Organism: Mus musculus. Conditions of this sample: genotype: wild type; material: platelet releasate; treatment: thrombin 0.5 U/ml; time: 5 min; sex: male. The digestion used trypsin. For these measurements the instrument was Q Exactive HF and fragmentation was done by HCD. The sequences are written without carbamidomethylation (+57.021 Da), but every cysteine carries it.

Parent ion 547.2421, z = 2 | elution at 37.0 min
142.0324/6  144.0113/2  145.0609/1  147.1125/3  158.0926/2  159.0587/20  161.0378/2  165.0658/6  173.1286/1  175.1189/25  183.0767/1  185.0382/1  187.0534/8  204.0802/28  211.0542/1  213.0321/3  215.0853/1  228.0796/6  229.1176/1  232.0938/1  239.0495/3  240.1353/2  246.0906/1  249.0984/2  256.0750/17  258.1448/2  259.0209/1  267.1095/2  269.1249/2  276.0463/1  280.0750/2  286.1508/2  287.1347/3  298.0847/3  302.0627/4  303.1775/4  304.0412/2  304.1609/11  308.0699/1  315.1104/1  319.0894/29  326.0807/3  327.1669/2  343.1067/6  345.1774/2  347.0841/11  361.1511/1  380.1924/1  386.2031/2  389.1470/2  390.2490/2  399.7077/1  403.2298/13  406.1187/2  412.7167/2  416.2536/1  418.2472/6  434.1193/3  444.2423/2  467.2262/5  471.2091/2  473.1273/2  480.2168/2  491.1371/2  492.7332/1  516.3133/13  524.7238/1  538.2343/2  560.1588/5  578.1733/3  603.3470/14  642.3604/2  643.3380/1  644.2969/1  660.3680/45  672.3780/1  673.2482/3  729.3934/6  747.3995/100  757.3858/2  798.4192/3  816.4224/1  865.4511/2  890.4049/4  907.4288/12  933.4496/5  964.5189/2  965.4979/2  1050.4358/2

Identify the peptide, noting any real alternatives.
(+26)-CCSGSLVER
Reliability: 0.90
Other possibilities: none found

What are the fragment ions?
145.0609 -> int SG, 158.0926 -> y1-NH3+, 159.0587 -> a1+, 175.1189 -> y1+, 187.0534 -> b1+, 229.1176 -> int VE, 232.0938 -> int SGS, 240.1353 -> int GSL-H2O, 258.1448 -> int GSL, 286.1508 -> y2-H2O+, 287.1347 -> y2-NH3+, 304.1609 -> y2+, 319.0894 -> a2+, 345.1774 -> int SGSL, 347.0841 -> b2+, 386.2031 -> y3-NH3+, 403.2298 -> y3+, 406.1187 -> a3+, 434.1193 -> b3+, 473.1273 -> b4-H2O+, 491.1371 -> b4+, 516.3133 -> y4+, 538.2343 -> p-H2O++, 560.1588 -> b5-H2O+, 578.1733 -> b5+, 603.3470 -> y5+, 642.3604 -> y6-H2O+, 643.3380 -> y6-NH3+, 660.3680 -> y6+, 673.2482 -> b6-H2O+, 729.3934 -> y7-H2O+, 747.3995 -> y7+, 890.4049 -> y8-NH3+, 907.4288 -> y8+